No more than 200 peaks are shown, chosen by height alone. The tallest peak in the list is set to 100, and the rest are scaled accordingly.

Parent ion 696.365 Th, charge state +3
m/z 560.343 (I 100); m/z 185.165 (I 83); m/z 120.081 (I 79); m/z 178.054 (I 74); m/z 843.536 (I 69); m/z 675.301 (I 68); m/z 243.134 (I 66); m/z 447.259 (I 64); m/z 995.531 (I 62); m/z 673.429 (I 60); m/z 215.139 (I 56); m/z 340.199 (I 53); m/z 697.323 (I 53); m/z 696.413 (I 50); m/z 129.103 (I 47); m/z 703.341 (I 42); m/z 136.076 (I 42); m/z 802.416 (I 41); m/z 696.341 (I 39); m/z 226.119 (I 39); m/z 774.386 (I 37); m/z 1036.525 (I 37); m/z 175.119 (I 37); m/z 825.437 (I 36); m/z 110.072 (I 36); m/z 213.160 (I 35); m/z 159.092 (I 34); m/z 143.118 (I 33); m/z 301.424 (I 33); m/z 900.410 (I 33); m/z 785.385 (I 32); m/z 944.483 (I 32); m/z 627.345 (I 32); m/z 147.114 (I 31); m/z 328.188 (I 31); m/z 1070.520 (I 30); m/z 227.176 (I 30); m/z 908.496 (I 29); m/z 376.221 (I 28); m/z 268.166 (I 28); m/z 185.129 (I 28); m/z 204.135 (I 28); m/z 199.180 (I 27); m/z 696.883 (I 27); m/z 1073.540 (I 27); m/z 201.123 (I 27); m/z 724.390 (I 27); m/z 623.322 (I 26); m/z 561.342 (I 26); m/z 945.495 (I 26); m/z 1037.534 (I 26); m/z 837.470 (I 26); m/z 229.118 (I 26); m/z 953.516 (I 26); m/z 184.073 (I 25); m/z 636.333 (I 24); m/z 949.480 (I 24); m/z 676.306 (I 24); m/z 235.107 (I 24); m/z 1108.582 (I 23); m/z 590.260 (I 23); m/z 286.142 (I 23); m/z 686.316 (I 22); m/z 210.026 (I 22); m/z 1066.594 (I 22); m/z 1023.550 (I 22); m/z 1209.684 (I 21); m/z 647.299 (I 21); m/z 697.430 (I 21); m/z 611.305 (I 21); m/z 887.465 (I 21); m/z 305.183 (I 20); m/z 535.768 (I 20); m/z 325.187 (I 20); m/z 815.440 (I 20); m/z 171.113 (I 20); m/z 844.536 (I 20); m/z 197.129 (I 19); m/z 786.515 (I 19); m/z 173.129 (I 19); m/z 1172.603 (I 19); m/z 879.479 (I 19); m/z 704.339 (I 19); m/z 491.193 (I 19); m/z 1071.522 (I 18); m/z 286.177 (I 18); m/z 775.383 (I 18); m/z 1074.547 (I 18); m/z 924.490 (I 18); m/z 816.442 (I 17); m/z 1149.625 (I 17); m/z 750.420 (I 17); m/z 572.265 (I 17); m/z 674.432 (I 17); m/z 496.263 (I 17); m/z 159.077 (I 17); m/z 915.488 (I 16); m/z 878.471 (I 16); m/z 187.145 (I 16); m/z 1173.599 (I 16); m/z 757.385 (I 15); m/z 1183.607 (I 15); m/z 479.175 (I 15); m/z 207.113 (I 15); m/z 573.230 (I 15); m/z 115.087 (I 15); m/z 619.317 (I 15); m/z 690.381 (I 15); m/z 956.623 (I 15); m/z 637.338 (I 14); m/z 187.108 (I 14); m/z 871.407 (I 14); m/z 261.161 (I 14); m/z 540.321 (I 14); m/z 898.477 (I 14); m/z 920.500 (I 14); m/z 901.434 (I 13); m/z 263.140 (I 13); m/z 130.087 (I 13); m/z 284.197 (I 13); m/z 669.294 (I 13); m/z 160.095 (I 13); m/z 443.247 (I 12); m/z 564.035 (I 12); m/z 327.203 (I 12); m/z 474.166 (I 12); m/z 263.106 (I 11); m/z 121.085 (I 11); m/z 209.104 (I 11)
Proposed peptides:
#1 VINDNFVIVEGLM[Oxidation]STVHAI [99%]
Mods: oxidation on M13
Elemental formula: C93H151N23O29S
Theoretical neutral mass: 2086.0769 Da
Intensity explained: 24%
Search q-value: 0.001
From protein: Glyceraldehyde-3-phosphate dehydrogenase (gapdh, Q5XJ10)
Protein positions: 161-179
Order not fixed by the main ion series: V1-I2, D4-F6, T15-V16, H17-I19
Peak annotations: 110.072 immonium H, 120.081 immonium F, 121.085 immonium F iso1, 185.129 y2-H2O, 185.165 a2, 213.160 b2, 286.142 internal-VEG, 327.203 b3, 340.199 y3, 491.193 internal-NDNF, 540.321 y5, 627.345 y6, 686.316 b6-NH3, 703.341 b6, 704.339 b6 iso1, 774.386 y7, 775.383 y7 iso1, 785.385 b7-NH3, 802.416 b7, 887.465 y8, 898.477 b8-NH3, 915.488 b8, 944.483 y9, 945.495 y9 iso1, 1073.540 y10, 1074.547 y10 iso1, 1172.603 y11, 1173.599 y11 iso1, 1183.607 b11-NH3

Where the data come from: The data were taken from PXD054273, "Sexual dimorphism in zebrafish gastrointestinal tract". The sample derives from Danio rerio. The sample: material: gastrointestinal tract. Proteins were digested with trypsin. Tandem mass spectra were obtained on Q Exactive HF by means of HCD fragmentation.